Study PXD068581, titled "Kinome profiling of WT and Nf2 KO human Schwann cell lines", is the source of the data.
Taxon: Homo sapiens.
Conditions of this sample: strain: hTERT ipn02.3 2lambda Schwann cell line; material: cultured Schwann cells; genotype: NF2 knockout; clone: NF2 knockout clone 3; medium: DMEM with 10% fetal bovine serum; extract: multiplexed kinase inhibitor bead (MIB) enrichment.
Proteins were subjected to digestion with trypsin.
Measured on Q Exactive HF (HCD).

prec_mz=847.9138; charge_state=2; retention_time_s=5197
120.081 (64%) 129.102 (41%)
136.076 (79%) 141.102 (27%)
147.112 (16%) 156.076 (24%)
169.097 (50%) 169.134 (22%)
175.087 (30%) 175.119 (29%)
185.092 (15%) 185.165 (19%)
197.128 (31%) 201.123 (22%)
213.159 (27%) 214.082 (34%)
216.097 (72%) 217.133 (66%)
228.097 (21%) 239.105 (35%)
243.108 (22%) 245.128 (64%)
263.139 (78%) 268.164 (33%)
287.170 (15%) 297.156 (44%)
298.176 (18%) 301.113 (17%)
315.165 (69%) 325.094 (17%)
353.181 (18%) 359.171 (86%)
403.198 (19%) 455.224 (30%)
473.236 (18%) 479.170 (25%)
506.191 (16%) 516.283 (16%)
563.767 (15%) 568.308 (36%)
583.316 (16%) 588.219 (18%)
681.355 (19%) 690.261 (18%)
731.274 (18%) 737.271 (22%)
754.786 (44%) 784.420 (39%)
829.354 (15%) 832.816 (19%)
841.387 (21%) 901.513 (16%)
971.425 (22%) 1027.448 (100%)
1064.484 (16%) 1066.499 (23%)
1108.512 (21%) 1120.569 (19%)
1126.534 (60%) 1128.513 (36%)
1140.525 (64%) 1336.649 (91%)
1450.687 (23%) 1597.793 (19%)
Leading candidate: PFNPVLGETYEC[Carbamidomethyl]IR
Reliability: 0.99
Modifications: carbamidomethylation on C12
Error: -0.2 ppm
Matched intensity: 32%
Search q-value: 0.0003
Precursor neutral mass: 1693.813 Da
Peak labels:
175.119 → y1
841.387 → y6
1027.448 → y8
1140.525 → y9
1336.649 → y11
1450.687 → y12
245.128 → b2
359.171 → b3
217.133 → a2
120.081 → imm. F
136.076 → imm. Y